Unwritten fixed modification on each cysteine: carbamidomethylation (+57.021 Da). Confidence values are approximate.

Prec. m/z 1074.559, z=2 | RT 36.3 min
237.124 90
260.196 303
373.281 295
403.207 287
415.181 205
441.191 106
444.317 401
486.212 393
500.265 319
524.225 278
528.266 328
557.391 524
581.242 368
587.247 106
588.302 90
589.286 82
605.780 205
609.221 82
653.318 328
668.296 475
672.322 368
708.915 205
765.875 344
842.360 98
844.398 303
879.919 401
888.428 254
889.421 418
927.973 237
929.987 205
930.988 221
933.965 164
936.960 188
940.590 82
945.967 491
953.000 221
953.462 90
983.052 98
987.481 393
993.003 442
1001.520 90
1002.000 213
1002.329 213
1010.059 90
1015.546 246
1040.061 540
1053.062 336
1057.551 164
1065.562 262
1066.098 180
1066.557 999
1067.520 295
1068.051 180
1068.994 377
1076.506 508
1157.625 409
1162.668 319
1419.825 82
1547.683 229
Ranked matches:
#1 ETASNLDAGKPFSASDIALIK (prob. 0.90)
Modifications: none
Elemental formula: C94H154N24O33
Calculated monoisotopic mass: 2147.1110 Da
Explained intensity: 26%
Bond coverage: 7 of 20
Observed mass: 2147.103 Da
Interpreted peaks:
237.124 90 unassigned
260.196 303 y2
373.281 295 y3
403.207 287 unassigned
415.181 205 unassigned
441.191 106 unassigned
444.317 401 y4
486.212 393 unassigned
500.265 319 unassigned
524.225 278 unassigned
528.266 328 unassigned
557.391 524 y5
581.242 368 unassigned
587.247 106 unassigned
588.302 90 unassigned
589.286 82 unassigned
605.780 205 unassigned
609.221 82 unassigned
653.318 328 unassigned
668.296 475 unassigned
672.322 368 unassigned
708.915 205 unassigned
765.875 344 unassigned
842.360 98 b9-17
844.398 303 b17-17^2+
879.919 401 b18-17^2+
888.428 254 b18^2+
889.421 418 unassigned
927.973 237 unassigned
929.987 205 unassigned
930.988 221 unassigned
933.965 164 unassigned
936.960 188 unassigned
940.590 82 unassigned
945.967 491 unassigned
953.000 221 unassigned
953.462 90 unassigned
983.052 98 unassigned
987.481 393 b10
993.003 442 b20-17^2+
1001.520 90 b20^2+
1002.000 213 unassigned
1002.329 213 unassigned
1010.059 90 y20^2+
1015.546 246 unassigned
1040.061 540 unassigned
1053.062 336 unassigned
1057.551 164 unassigned
1065.562 262 p-18^2+
1066.098 180 unassigned
1066.557 999 unassigned
1067.520 295 b11-17
1068.051 180 unassigned
1068.994 377 unassigned
1076.506 508 unassigned
1157.625 409 unassigned
1162.668 319 unassigned
1419.825 82 unassigned
1547.683 229 unassigned

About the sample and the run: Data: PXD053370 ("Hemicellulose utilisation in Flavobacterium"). Material from Flavobacterium sp. F52 was analysed. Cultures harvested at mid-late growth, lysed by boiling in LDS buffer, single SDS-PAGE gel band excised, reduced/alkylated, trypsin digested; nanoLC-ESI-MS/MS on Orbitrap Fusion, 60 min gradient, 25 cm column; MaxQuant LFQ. Recorded for this sample: strain: DSM2064 (UW101); material: whole cells; medium: minimal A medium with glucose. Digestion of the proteins employed trypsin. Data acquired on Orbitrap Fusion.